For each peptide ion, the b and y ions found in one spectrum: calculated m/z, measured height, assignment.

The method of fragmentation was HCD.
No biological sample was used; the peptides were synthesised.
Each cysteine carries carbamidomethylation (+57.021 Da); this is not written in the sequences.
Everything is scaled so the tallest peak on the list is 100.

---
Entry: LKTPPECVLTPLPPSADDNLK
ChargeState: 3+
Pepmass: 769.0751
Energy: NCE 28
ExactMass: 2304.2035
Mz: [147.11, 242.19, 343.23, 374.24, 430.21, 463.24, 478.74, 489.27, 519.79, 570.31, 583.81, 618.84, 634.33, 666.38, 762.36, 826.41, 859.42, 925.48, 956.47, 982.00, 1038.57, 1069.55, 1139.61, 1166.61, 1267.65, 1349.75]
ab: [2.0, 5.0, 4.0, 2.0, 10.0, 2.0, 100.0, 2.0, 1.0, 4.0, 2.0, 2.0, 2.0, 2.0, 5.0, 1.0, 22.0, 5.0, 58.0, 1.0, 4.0, 2.0, 10.0, 13.0, 2.0, 13.0]
annotation: ["y1", "b2", "b3", "y3", "y8++", "b8++", "y9++", "y4", "b9++", "b10++", "y11++", "b11++", "y12++", "b6", "y7", "b7", "y8", "b8", "y9", "y18++", "b9", "y10", "b10", "y11", "y12", "b12"]

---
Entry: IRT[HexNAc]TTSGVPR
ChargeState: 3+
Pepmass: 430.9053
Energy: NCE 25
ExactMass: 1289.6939
Mz: [175.12, 270.19, 272.17, 371.24, 428.26, 515.29, 616.34, 717.39]
ab: [35.0, 45.0, 100.0, 34.0, 67.0, 59.0, 14.0, 62.0]
annotation: ["y1", "b2", "y2", "y3", "y4", "y5", "y6", "y7"]

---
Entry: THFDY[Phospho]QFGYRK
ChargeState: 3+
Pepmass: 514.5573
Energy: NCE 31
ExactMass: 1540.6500
Mz: [147.11, 233.64, 239.11, 262.15, 303.21, 335.69, 372.62, 386.18, 399.72, 466.28, 501.21, 521.23, 523.30, 578.74, 652.28, 670.37, 720.81, 744.24, 798.43, 872.30, 1041.46, 1156.48]
ab: [7.0, 1.0, 61.0, 13.0, 7.0, 13.0, 8.0, 15.0, 1.0, 17.0, 32.0, 19.0, 100.0, 26.0, 84.0, 70.0, 4.0, 34.0, 7.0, 26.0, 5.0, 5.0]
annotation: ["y1", "y3++", "b2", "y4++", "y2", "y5++", "b5++", "b3", "y6++", "y3", "b4", "y7++", "y4", "y8++", "y9++", "y5", "y10++", "b5", "y6", "b6", "y7", "y8"]

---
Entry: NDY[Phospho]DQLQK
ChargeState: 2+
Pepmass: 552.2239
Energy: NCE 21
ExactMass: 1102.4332
Mz: [147.11, 230.08, 275.17, 388.26, 473.11, 495.20, 516.31, 588.13, 631.34, 716.19, 829.28, 874.37, 957.33, 989.40]
ab: [66.0, 64.0, 38.0, 24.0, 23.0, 68.0, 19.0, 16.0, 44.0, 12.0, 15.0, 100.0, 17.0, 21.0]
annotation: ["y1", "b2", "y2", "y3", "b3", "y7++", "y4", "b4", "y5", "b5", "b6", "y6", "b7", "y7"]

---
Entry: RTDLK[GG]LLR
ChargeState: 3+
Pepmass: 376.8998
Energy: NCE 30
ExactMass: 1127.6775
Mz: [175.12, 258.16, 288.20, 364.71, 373.18, 401.29, 486.27, 643.42, 728.40, 841.49]
ab: [26.0, 2.0, 40.0, 2.0, 80.0, 100.0, 20.0, 7.0, 3.0, 1.0]
annotation: ["y1", "b2", "y2", "b5++", "b3", "y3", "b4", "y4", "b5", "b6"]

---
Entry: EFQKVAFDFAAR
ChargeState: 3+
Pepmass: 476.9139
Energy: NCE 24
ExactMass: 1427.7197
Mz: [175.12, 232.63, 246.16, 277.12, 290.15, 317.19, 363.68, 405.18, 464.26, 512.78, 576.81, 579.29, 632.34, 650.35, 703.38, 726.36, 797.39, 896.46, 965.47]
ab: [7.0, 16.0, 24.0, 3.0, 4.0, 69.0, 10.0, 2.0, 87.0, 25.0, 9.0, 100.0, 3.0, 5.0, 6.0, 43.0, 15.0, 7.0, 3.0]
annotation: ["y1", "y4++", "y2", "b2", "y5++", "y3", "y6++", "b3", "y4", "y9++", "y10++", "y5", "b5", "y11++", "b6", "y6", "y7", "y8", "b8"]

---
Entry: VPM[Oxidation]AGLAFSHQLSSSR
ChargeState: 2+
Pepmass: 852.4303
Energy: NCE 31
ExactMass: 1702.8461
Mz: [175.12, 197.13, 262.15, 344.16, 349.18, 415.20, 436.22, 549.30, 585.31, 645.33, 656.34, 677.36, 680.85, 754.37, 802.90, 803.41, 814.42, 901.45, 1048.52, 1119.55, 1232.64, 1289.66, 1360.70, 1507.73]
ab: [15.0, 4.0, 25.0, 5.0, 3.0, 4.0, 13.0, 13.0, 4.0, 12.0, 9.0, 12.0, 5.0, 17.0, 100.0, 73.0, 17.0, 30.0, 48.0, 54.0, 11.0, 27.0, 24.0, 6.0]
annotation: ["y1", "b2", "y2", "b3", "y3", "b4", "y4", "y5", "b6", "y12++", "b7", "y6", "y13++", "y14++", "y15++", "b8", "y7", "y8", "y9", "y10", "y11", "y12", "y13", "y14"]

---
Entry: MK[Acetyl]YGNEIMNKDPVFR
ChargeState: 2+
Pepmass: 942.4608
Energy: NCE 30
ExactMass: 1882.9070
Mz: [175.12, 302.15, 322.19, 421.26, 465.22, 518.31, 522.24, 633.34, 681.85, 710.36, 761.43, 765.32, 791.89, 875.47, 876.94, 878.41, 1006.51, 1119.60, 1248.64, 1362.68, 1366.61, 1419.70, 1582.77]
ab: [8.0, 38.0, 4.0, 1.0, 9.0, 100.0, 4.0, 12.0, 1.0, 7.0, 5.0, 10.0, 23.0, 11.0, 9.0, 2.0, 21.0, 14.0, 7.0, 5.0, 21.0, 17.0, 20.0]
annotation: ["y1", "b2", "y2", "y3", "b3", "y4", "b4", "y5", "y11++", "y12++", "y6", "b6", "y13++", "y7", "y14++", "b7", "y8", "y9", "y10", "y11", "b11", "y12", "y13"]

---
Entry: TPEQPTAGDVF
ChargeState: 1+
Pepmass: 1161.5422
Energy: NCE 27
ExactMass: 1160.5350
Mz: [199.11, 328.15, 456.21, 508.24, 609.29, 654.31, 706.34, 725.35, 782.37, 834.40, 897.39, 963.44, 996.46, 1060.49]
ab: [5.0, 5.0, 31.0, 3.0, 2.0, 14.0, 100.0, 19.0, 5.0, 10.0, 27.0, 2.0, 24.0, 7.0]
annotation: ["b2", "b3", "b4", "y5", "y6", "b6", "y7", "b7", "b8", "y8", "b9", "y9", "b10", "y10"]

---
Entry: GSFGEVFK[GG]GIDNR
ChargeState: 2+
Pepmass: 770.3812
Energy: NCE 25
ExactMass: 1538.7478
Mz: [175.12, 289.16, 292.13, 349.15, 404.19, 478.19, 482.25, 517.27, 531.79, 574.29, 577.26, 596.31, 624.82, 698.35, 724.33, 741.87, 816.43, 963.50, 966.47, 1023.49, 1062.57, 1136.57, 1191.61, 1248.63, 1251.60, 1365.64]
ab: [7.0, 37.0, 3.0, 8.0, 34.0, 19.0, 4.0, 7.0, 7.0, 95.0, 21.0, 7.0, 26.0, 41.0, 13.0, 13.0, 56.0, 100.0, 46.0, 6.0, 51.0, 21.0, 13.0, 20.0, 15.0, 2.0]
annotation: ["y1", "y2", "b3", "b4", "y3", "b5", "y7++", "y4", "y8++", "y5", "b6", "y9++", "y10++", "y11++", "b7", "y12++", "y6", "y7", "b8", "b9", "y8", "b10", "y9", "y10", "b11", "b12"]

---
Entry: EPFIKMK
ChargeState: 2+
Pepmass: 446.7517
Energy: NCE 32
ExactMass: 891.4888
Mz: [147.11, 227.10, 278.15, 333.70, 382.23, 406.25, 519.33, 666.40, 746.39, 763.45]
ab: [55.0, 2.0, 79.0, 16.0, 28.0, 100.0, 54.0, 66.0, 7.0, 3.0]
annotation: ["y1", "b2", "y2", "y5++", "y6++", "y3", "y4", "y5", "b6", "y6"]

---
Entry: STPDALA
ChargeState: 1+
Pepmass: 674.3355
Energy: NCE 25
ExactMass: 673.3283
Mz: [401.17, 472.20, 486.26, 585.29]
ab: [2.0, 24.0, 100.0, 37.0]
annotation: ["b4", "b5", "y5", "b6"]

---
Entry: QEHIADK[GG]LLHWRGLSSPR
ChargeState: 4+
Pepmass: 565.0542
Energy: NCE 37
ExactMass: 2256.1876
Mz: [175.12, 258.11, 272.17, 359.20, 365.87, 386.72, 395.17, 403.56, 446.24, 479.76, 521.97, 548.29, 559.32, 560.31, 579.29, 583.99, 604.84, 616.34, 621.68, 661.38, 667.37, 694.32, 782.45, 839.96, 875.48, 932.02]
ab: [10.0, 2.0, 5.0, 4.0, 15.0, 8.0, 8.0, 2.0, 9.0, 46.0, 3.0, 93.0, 4.0, 4.0, 2.0, 8.0, 100.0, 19.0, 3.0, 55.0, 7.0, 9.0, 17.0, 16.0, 33.0, 7.0]
annotation: ["y1", "b2", "y2", "y3", "y9+++", "y7++", "b3", "y10+++", "y4", "y8++", "y12+++", "y9++", "y5", "y13+++", "b5", "y14+++", "y10++", "y6", "y15+++", "y11++", "y16+++", "b6", "y12++", "y13++", "y14++", "y15++"]

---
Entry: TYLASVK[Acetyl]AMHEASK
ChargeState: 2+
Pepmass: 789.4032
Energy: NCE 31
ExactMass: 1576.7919
Mz: [147.11, 234.14, 265.12, 305.18, 378.20, 434.22, 449.24, 472.24, 565.29, 571.28, 600.81, 657.35, 702.32, 773.36, 943.47, 1042.54, 1129.57, 1200.60, 1273.62, 1313.69]
ab: [6.0, 8.0, 100.0, 7.0, 49.0, 8.0, 8.0, 9.0, 12.0, 25.0, 22.0, 25.0, 20.0, 54.0, 53.0, 34.0, 80.0, 68.0, 7.0, 25.0]
annotation: ["y1", "y2", "b2", "y3", "b3", "y4", "b4", "y8++", "y10++", "y5", "y11++", "y12++", "y6", "y7", "y8", "y9", "y10", "y11", "b11", "y12"]